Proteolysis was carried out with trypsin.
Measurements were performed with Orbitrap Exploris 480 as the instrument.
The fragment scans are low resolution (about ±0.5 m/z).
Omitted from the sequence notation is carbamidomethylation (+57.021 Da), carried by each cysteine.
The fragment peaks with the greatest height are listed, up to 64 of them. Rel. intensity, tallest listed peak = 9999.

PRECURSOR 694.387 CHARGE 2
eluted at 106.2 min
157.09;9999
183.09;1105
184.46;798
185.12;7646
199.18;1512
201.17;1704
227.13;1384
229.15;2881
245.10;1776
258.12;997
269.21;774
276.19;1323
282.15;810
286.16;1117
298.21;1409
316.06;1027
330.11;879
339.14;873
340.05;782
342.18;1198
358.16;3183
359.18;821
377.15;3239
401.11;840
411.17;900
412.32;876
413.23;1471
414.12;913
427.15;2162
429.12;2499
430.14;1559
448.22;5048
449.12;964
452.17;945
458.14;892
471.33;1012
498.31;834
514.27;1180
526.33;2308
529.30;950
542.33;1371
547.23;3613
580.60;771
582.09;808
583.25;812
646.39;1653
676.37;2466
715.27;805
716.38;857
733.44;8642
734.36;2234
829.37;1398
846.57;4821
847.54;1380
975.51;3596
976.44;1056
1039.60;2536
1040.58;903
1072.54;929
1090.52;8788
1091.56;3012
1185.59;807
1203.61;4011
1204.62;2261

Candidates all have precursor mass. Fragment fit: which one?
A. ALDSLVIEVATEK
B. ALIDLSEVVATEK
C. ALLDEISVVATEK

Answer: C
Compare the matched b and y ions: 8 for A, 12 for B and 14 for C.

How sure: near certain
Assigned peaks: 157.09 a2, 185.12 b2, 258.12 y2-H2O, 276.19 y2, 298.21 b3, 377.15 y3, 413.23 b4, 448.22 y4, 449.12 y4 isotope, 514.27 a5, 529.30 y5-H2O, 542.33 b5, 547.23 y5, 646.39 y6, 716.38 y7-NH3, 733.44 y7, 734.36 y7 isotope, 846.57 y8, 847.54 y8 isotope, 975.51 y9, 976.44 y9 isotope, 1072.54 y10-H2O, 1090.52 y10, 1091.56 y10 isotope, 1185.59 y11-H2O, 1203.61 y11, 1204.62 y11 isotope